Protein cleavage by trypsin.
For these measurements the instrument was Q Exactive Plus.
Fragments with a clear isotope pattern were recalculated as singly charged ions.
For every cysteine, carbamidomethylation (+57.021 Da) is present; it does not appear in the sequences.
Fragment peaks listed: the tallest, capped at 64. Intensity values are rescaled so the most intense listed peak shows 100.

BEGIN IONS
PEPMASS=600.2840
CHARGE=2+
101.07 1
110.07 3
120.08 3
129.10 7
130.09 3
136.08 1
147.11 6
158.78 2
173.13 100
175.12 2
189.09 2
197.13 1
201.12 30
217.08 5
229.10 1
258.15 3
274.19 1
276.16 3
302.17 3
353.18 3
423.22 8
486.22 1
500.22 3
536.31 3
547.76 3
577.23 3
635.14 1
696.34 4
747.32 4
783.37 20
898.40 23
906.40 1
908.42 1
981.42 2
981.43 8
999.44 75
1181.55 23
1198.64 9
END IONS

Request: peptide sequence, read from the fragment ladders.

A neutral mass of 1198.553 Da follows from the precursor at m/z 600.2840 with charge 2+.

We read the y series from the C-terminus, starting from water plus a proton (19.018):
y1 147.11: +128.09 = K
y2 276.16: +129.05 = E
y3 423.22: +147.06 = F
y4 536.31: +113.09 = L/I
y5 696.34: +160.03 = C(+57.02)
y6 783.37: +87.03 = S
y7 898.40: +115.03 = D
y8 999.44: +101.04 = T
Difference between MH+ and the last y ion: 200.12 = possibly L/I + S, or T + V

The b ions, taken from the N-terminus, build up from a proton (1.007):
b2 201.12: +200.11 = possibly L/I + S, or T + V
b3 302.17: +101.05 = T

Combined: {200.11}TDSCLFEK. These steps give only the mass of each gap. I and L are not distinguished.

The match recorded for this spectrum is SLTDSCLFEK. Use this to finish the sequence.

The gap of 200.11 is SL, calculated 200.116.
Total: 1198.554 Da calculated, 1198.553 Da from the precursor.

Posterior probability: 0.99
Fragment assignments: 173.13 -> a2 | 999.44 -> y8 | 201.12 -> b2 | 898.40 -> y7 | 783.37 -> y6 | 981.43 -> y8-18 | 423.22 -> y3 | 129.10 -> y1-18 | 147.11 -> y1 | 217.08 -> int(TD) | 696.34 -> y5 | 276.16 -> y2 | 500.22 -> y8(2+) | 120.08 -> immonium F | 258.15 -> y2-18 | 547.76 -> y9-18(2+) | 536.31 -> y4 | 302.17 -> b3 | 130.09 -> y1-17 | 189.09 -> int(TD-28) | 906.40 -> b8-18 | 486.22 -> b5-18